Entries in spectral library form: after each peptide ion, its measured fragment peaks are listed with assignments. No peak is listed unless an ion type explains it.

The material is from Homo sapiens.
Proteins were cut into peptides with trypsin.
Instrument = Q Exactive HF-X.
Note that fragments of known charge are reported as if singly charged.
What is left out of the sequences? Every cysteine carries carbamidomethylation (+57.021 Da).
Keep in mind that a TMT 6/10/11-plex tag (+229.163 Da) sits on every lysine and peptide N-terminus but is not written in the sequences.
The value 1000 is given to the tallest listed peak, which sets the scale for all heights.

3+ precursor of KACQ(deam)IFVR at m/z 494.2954
112.087:75 = Imm-R-NH3
120.081:368 = Imm-F
158.093:101 = y1-NH3
175.119:575 = y1
230.171:1000 = tag ion
559.435:128 = a1
894.451:82 = y7
919.546:329 = a4
947.540:719 = b4
1032.630:247 = a5
1060.625:292 = b5
1179.698:79 = a6
1207.693:124 = b6
1480.871:577 = precursor
Confidence: good